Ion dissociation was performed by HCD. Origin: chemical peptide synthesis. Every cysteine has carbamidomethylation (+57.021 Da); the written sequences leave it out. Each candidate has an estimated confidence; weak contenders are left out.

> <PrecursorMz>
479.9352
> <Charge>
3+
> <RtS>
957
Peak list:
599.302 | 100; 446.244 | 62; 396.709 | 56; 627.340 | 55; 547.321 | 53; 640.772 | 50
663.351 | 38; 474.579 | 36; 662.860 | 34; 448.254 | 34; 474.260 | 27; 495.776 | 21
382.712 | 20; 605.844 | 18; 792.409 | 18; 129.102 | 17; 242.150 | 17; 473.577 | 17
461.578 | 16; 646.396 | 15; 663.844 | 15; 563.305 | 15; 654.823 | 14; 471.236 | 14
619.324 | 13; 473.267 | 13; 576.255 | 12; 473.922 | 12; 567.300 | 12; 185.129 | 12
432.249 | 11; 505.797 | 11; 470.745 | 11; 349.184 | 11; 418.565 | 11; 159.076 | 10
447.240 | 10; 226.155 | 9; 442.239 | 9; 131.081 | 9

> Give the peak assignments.
y3: 349.184
y4: 448.254
y5: 547.321
y6: 646.396
y9 2+: 505.797
y10 2+: 563.305
y11 2+: 627.340
y11 3+: 418.565
y12 2+: 662.860
y12 3+: 442.239
b2: 185.129
b7: 792.409
b7 2+: 396.709
b8 2+: 446.244
b9 2+: 495.776
parent-NH3 3+: 474.260
AQDR internal: 471.236

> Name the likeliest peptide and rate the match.
LAQDRAHVVVSSR
Confidence: very high, 99%
Competing matches: none close